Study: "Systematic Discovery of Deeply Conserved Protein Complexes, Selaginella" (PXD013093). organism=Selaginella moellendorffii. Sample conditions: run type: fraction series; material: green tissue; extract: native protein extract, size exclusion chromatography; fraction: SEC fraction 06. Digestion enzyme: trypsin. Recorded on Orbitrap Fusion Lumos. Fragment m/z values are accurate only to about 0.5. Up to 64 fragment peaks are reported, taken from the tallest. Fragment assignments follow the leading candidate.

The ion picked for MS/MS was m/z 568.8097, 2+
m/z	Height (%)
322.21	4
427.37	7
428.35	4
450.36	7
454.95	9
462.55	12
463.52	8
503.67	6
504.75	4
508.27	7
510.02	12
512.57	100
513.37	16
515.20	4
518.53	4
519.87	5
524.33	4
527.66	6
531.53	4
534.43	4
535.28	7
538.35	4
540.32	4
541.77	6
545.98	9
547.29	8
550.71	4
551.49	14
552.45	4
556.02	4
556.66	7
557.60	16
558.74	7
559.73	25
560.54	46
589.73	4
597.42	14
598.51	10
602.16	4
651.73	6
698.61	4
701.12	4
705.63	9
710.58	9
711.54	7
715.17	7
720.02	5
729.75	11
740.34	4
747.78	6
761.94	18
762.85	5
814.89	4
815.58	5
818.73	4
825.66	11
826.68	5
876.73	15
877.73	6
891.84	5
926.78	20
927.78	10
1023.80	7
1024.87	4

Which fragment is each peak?
y3 +FQR at 450.36; y4 +F at 597.42; y5 +I at 710.58; y6 +D at 825.66; y7 +T at 926.78; y8 +P at 1023.80; y8++ at 512.57; b4 at 427.37; y7-H2O++ at 454.95; prec-H2O++ at 559.73; y6 13C at 826.68; y7 13C at 927.78; y8 13C at 1024.87

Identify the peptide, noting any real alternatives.
IPTDIFFQR (confidence 98%)